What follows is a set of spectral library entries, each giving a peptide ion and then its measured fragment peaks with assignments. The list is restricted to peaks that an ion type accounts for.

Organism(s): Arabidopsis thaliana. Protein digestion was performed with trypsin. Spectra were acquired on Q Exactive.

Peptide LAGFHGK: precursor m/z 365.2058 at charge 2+
84.081,9 [imm(K-NH3)];
86.097,100 [imm(L/I)];
110.071,13 [imm(H)];
120.081,2 [imm(F)];
129.102,7 [y1-H2O];
130.087,2 [y1-NH3];
147.113,3 [y1];
157.134,29 [a2];
185.128,12 [b2];
195.088,3 [internal HG];
204.134,5 [y2];
308.663,4 [y6(2+)];
323.181,1 [y3-H2O];
341.193,13 [y3];
342.156,7 [internal GFH];
413.194,4 [internal AGFH];
545.283,15 [y5];
616.320,14 [y6]
Estimated confidence: 0.99

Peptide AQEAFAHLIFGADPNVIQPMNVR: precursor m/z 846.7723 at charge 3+
175.119,12 [y1];
183.076,3 [b2-NH3];
184.108,3 [internal PN-CO];
200.103,12 [b2];
212.103,38 [internal PN];
274.188,4 [y2];
311.172,23 [internal PNV];
327.132,5 [internal DPN];
343.143,3 [internal PMN];
382.175,3 [b4-H2O];
391.163,11 [internal FGAD];
400.183,3 [b4];
424.254,4 [internal PNVI];
426.199,3 [internal DPNV];
519.274,3 [y4];
584.322,6 [y10(2+)];
599.296,4 [y5-NH3];
616.324,100 [y5];
727.360,13 [y6-NH3];
744.382,67 [y6];
840.442,4 [y7-NH3];
841.421,3 [b16(2+)];
841.927,5 [b16(2+) M+1];
857.467,78 [y7];
868.436,26 [b8];
956.532,17 [y8];
981.519,36 [b9];
1128.583,12 [b10];
1167.629,19 [y10];
1168.627,20 [y10 M+1];
1173.577,5 [b22-H2O(2+)];
1256.637,14 [b12];
1371.670,39 [b13];
1372.672,51 [b13 M+1]
Estimated confidence: 0.99

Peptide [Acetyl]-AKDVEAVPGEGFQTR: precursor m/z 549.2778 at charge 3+
120.081,10 [imm(F)];
127.086,5 [internal PG-CO];
155.081,26 [internal PG];
175.119,10 [y1];
187.108,10 [internal DV-CO];
215.102,11 [internal DV];
284.124,12 [internal PGE];
339.167,4 [b3-H2O];
341.143,4 [internal PGEG];
357.176,22 [b3];
404.226,10 [y3];
415.182,13 [internal DVEA];
437.215,9 [y8-H2O(2+)];
446.219,77 [y8(2+)];
456.244,15 [b4];
543.275,20 [prec-H2O(3+)];
551.296,8 [y4];
585.287,15 [b5];
608.315,44 [y5];
628.329,3 [a6];
638.316,4 [b6-H2O];
656.324,25 [b6];
737.358,25 [y6];
755.393,9 [b7];
794.378,77 [y7];
891.432,100 [y8]
Estimated confidence: 0.99

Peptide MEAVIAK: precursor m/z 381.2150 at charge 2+
72.081,22 [imm(V)];
84.045,5 [imm(E-H2O)];
84.081,30 [imm(K-NH3)];
86.097,100 [imm(L/I)];
104.053,77 [imm(M)];
129.102,68 [y1-H2O];
130.086,11 [y1-NH3];
147.113,25 [y1];
200.140,8 [y2-H2O];
201.123,18 [y2-NH3];
218.150,21 [y2];
233.095,30 [a2];
261.090,14 [b2];
284.198,9 [internal AVI];
300.155,14 [internal EAV];
331.235,14 [y3];
332.125,5 [b3];
355.232,2 [internal AVIA];
430.302,2 [y4];
501.339,17 [y5];
630.380,11 [y6]
Estimated confidence: 0.99